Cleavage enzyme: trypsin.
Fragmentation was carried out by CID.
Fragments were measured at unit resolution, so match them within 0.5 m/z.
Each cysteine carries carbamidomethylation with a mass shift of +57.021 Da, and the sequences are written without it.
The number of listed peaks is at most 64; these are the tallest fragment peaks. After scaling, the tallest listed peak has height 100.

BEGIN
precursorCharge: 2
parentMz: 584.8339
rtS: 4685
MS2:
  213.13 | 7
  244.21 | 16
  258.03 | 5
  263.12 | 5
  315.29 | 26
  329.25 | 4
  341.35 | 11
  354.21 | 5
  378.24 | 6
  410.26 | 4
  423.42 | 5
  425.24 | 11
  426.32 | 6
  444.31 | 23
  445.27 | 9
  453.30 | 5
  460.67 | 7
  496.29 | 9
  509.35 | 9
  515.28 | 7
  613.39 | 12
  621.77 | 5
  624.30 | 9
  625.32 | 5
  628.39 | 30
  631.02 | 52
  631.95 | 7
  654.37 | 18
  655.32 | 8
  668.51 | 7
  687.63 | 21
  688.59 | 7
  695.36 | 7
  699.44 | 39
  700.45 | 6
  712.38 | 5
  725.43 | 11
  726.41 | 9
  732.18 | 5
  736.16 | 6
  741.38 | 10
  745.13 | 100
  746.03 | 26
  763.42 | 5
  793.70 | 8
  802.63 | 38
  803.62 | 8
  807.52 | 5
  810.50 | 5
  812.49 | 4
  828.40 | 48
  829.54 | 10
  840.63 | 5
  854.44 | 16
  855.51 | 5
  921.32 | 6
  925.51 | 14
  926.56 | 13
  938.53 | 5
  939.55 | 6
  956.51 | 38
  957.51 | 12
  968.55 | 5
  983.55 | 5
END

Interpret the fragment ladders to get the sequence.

The neutral mass calculated from the precursor m/z 584.8339 and charge 2+ is 1167.653 Da.

y series read C-terminus first; origin at water plus a proton (19.018):
y2 244.21: +225.19 = a gap consistent with K/Q + P
y3 315.29: +71.08 = A
y4 444.31: +129.02 = E
y5 515.28: +70.97 = A
y6 628.39: +113.11 = L/I
y7 699.44: +71.05 = A
y8 828.40: +128.96 = E
y9 956.51: +128.11 = K/Q
Spacing between the final y ion and MH+: 212.15 = a gap consistent with D + P, or L/I + V

Reading the b ions from the N-terminus, with a proton (1.007) as the start:
b2 213.13: +212.12 = a gap consistent with D + P, or L/I + V
b ion 654.37: +441.24 = a gap, left open
b ion 725.43: +71.06 = A
b ion 854.44: +129.01 = E
b ion 925.51: +71.07 = A
Remainder from the last b ion to MH+ minus water: 225.14 = a gap consistent with K/Q + P

So far the sequence reads [212.12 Da](K/Q)EALAEA[225.19 Da], with masses in place of the unread parts. Any L could be I.

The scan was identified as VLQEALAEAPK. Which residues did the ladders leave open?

- VL: calculated 212.152, observed 212.12
- PK: calculated 225.148, observed 225.19
Calculated mass 1167.650 Da; observed 1167.653 Da.

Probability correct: 99%
Explained peaks:
m/z 213.13: b2
m/z 244.21: y2
m/z 315.29: y3
m/z 341.35: b3 or y7-H2O++
m/z 444.31: y4
m/z 445.27: y4 isotope
m/z 453.30: b4-NH3
m/z 515.28: y5
m/z 628.39: y6
m/z 654.37: b6
m/z 655.32: b6 isotope
m/z 699.44: y7
m/z 700.45: y7 isotope
m/z 725.43: b7
m/z 810.50: y8-H2O
m/z 828.40: y8
m/z 829.54: y8 isotope
m/z 854.44: b8
m/z 855.51: b8 isotope
m/z 925.51: b9
m/z 938.53: y9-H2O
m/z 939.55: y9-NH3
m/z 956.51: y9
m/z 957.51: y9 isotope